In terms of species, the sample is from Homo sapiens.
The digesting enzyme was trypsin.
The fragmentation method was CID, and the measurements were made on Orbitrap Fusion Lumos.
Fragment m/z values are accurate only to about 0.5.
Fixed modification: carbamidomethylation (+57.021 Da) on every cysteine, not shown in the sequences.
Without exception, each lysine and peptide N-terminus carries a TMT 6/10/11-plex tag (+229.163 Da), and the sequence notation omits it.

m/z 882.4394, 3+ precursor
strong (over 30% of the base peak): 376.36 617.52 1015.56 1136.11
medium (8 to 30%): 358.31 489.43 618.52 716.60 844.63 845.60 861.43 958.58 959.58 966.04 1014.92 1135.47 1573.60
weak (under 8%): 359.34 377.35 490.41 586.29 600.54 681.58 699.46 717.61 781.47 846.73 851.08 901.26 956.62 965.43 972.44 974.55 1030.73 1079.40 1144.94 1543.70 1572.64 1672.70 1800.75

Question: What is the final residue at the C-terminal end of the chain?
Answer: Lysine (K).

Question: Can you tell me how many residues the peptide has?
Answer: The peptide has 18 residues.

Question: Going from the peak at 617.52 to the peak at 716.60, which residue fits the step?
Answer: Gap of 99.08 observed, consistent with residue mass 99.07 for valine (V).

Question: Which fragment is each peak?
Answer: 376.36 (y1 +K), 489.43 (y2 +L), 617.52 (y3 +Q), 716.60 (y4 +V), 845.60 (y5 +E), 1144.94 (y17^2), 358.31 (b1 +Q), 958.58 (b6), 1800.75 (b13), 965.43 (b14^2 +E), 1014.92 (b15^2 +V), 600.54 (y3-NH3), 699.46 (y4-NH3), 844.63 (y12^2 or b5), 1135.47 (b17^2 or y17-H2O^2), 377.35 (y1 isotope), 490.41 (y2 isotope), 618.52 (y3 isotope), 717.61 (y4 isotope), 846.73 (y5 isotope), 959.58 (b6 isotope)

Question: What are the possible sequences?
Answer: QPPEYNPNDEEEEEVQLK
Assignment confidence: 99%
Also possible: none

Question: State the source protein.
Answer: Histone-lysine N-methyltransferase 2A (KMT2A, Q03164), residues 3787 to 3804.